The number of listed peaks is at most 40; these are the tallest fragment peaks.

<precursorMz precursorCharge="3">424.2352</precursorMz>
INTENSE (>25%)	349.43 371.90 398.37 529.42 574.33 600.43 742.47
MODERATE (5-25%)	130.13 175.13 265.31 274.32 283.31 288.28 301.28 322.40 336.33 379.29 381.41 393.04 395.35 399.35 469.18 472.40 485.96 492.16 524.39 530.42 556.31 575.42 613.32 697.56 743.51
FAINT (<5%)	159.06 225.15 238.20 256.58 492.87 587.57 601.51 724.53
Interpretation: (+57.02)-DKWSPALQIR (tentative, 60%) or D(+57.02)KWSPALQIR (doubtful, 10%) or DK(+57.02)WSPALQIR (doubtful, 5%)
The doubt is over which residue is modified.
Neutral mass: 1269.684 Da
What each peak is under the best match:
Imm-W 159.06
y1 175.13
y4++ 265.31
y2 288.28
b2 301.28
b5++ 336.33
y6++ 349.43
b6++ 371.90
y7++ 393.04
y3-H2O 398.37
y8++ 485.96
y4 529.42
y4 isotope 530.42
b4-H2O 556.31
b4 574.33
b4 isotope 575.42
y5 600.43
y5 isotope 601.51
y6 697.56
b6 742.47
b6 isotope 743.51

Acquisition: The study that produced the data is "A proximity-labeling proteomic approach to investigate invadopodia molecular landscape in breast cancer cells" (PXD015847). Species: Homo sapiens. BioID proximity biotinylation was used to map the in-cell neighbours of the invadopodia protein Tks5 in MDA-MB-231 breast cancer cells seeded on gelatin. Biotinylated proteins captured from cells expressing full-length Tks5-BirA*, PX-domain-deleted Tks5-BirA* (short form, not localized to invadopodia) or BirA* alone were compared by label-free quantification, with biological duplicates each injected three times. Experimental condition: strain: MDA-MB-231; material: cells; extract: avidin pulldown of biotinylated proteins. Protein cleavage by trypsin. Which instrument? LTQ Orbitrap Velos. Fragment tolerance: 0.5 m/z.